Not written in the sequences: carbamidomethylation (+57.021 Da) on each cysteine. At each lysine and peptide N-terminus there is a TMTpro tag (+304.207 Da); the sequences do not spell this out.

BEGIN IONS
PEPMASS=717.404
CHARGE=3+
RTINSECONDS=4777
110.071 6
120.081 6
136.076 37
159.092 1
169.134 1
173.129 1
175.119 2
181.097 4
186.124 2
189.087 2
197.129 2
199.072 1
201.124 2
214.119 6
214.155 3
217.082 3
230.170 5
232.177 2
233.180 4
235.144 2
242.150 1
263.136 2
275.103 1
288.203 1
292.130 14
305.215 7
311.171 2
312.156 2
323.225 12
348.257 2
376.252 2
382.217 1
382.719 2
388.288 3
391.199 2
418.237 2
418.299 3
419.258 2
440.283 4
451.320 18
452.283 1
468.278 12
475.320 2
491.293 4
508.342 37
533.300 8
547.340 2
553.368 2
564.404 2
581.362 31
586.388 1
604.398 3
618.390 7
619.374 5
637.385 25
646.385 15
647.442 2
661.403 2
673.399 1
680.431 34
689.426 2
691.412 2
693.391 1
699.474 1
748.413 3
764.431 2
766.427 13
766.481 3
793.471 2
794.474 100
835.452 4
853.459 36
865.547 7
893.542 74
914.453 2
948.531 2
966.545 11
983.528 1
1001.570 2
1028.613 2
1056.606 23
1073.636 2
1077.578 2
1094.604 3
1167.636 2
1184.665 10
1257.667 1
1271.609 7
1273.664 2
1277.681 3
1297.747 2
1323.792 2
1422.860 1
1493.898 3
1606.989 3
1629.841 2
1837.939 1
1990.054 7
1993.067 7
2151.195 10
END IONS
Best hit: YIVNVYQISEEGK (99%)
Intensity explained: 75%; Cleavages seen: 12 of 12; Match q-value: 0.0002; Protein: Fibronectin (Fn1, P04937); Organism: Rattus norvegicus; Residues whose order the peaks leave open: none
Annotation: imm Y 136.076, int. IS-CO 173.129, int. VN-CO 186.124, int. SE-CO 189.087, int. SE-H2O 199.072, int. IS 201.124, int. VN 214.119, int. QI-CO 214.155, int. SE 217.082, int. QI 242.150, int. YQ 292.130, whole tag 305.215, int. VYQ 391.199, a1 440.283, y1 451.320, b1 468.278, y2 508.342, a2 553.368, b2 581.362, y3-H2O 619.374, y3 637.385, b3 680.431, y4-H2O 748.413, y4 766.427, a4 766.481, b4 794.474, y5-H2O 835.452, y5 853.459, a5 865.547, b5 893.542, y6-H2O 948.531, y6 966.545, a6 1028.613, b6 1056.606, y7-NH3 1077.578, y7 1094.604, b7-NH3 1167.636, b7 1184.665, y8 1257.667, b8 1297.747

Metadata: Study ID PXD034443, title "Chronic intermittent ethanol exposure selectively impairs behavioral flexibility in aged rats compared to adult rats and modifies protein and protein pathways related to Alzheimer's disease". Sample source (organism): Rattus norvegicus. Enzyme used for proteolysis: trypsin. MS instrument: Q Exactive HF.